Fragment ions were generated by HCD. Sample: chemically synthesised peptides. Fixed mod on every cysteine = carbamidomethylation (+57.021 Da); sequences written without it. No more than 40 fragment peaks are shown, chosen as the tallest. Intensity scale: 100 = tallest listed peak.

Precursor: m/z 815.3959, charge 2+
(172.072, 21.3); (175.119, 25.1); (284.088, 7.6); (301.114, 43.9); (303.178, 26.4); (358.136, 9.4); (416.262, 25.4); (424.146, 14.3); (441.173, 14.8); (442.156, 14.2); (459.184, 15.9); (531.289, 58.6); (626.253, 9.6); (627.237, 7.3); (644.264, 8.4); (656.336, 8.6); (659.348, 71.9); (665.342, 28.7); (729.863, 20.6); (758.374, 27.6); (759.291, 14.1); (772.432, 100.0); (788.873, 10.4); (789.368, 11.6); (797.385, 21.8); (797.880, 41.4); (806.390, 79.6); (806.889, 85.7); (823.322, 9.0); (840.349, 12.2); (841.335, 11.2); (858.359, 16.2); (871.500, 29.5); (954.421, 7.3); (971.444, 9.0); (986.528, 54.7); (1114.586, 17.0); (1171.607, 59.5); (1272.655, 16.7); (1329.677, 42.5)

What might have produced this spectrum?
NGEGTGQDVLQDLQR (confidence 99%)

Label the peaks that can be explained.
ion	m/z
b2+	172.072
y1+	175.119
b3-NH3+	284.088
b3+	301.114
y2+	303.178
b4+	358.136
y3+	416.262
b5-H2O+	441.173
b5-NH3+	442.156
b5+	459.184
y4+	531.289
b7-H2O+	626.253
b7-NH3+	627.237
b7+	644.264
y12-H2O++	656.336
y5+	659.348
y12++	665.342
y13++	729.863
y14++	758.374
b8+	759.291
y6+	772.432
precursor-H2O++	806.390
precursor-NH3++	806.889
b9-H2O+	840.349
b9-NH3+	841.335
b9+	858.359
y7+	871.500
b10-NH3+	954.421
b10+	971.444
y8+	986.528
y9+	1114.586
y10+	1171.607
y11+	1272.655
y12+	1329.677

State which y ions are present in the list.
y1, y2, y3, y4, y5, y6, y7, y8, y9, y10, y11, y12, y13 and y14.